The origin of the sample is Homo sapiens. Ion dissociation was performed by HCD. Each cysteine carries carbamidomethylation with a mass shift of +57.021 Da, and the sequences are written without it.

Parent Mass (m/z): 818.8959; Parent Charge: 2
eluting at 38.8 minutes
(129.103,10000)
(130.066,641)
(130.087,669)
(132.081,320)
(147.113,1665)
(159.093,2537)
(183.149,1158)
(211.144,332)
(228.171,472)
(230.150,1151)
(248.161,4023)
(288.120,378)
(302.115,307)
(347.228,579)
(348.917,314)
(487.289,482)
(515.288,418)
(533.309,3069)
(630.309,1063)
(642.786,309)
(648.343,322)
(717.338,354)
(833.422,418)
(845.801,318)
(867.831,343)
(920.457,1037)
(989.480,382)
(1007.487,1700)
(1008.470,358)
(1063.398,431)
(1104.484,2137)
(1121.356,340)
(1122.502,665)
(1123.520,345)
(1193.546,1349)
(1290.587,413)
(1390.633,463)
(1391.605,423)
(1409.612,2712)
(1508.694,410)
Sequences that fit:
  KVSEADSSNADWVTK 99%
Calculated monoisotopic mass: 1635.7740 Da; Precursor error: +2.0 ppm; Matched intensity: 87%; Bonds covered: 12 of 14; Protein match: Complement factor B (CFB, P00751); Location: 323-337; Species: Homo sapiens
Peaks accounted for: 129.103 = y1-H2O, 130.087 = y1-NH3, 147.113 = y1, 159.093 = imm(W), 211.144 = b2-NH3, 228.171 = b2, 230.150 = y2-H2O, 248.161 = y2, 288.120 = internal-SEA, 302.115 = internal-DW, 347.228 = y3, 487.289 = a5, 515.288 = b5, 533.309 = y4, 630.309 = b6, 648.343 = y5, 717.338 = b7, 833.422 = y7, 920.457 = y8, 989.480 = y9-H2O, 1007.487 = y9, 1104.484 = b11, 1122.502 = y10, 1193.546 = y11, 1391.605 = y13-H2O, 1409.612 = y13, 1508.694 = y14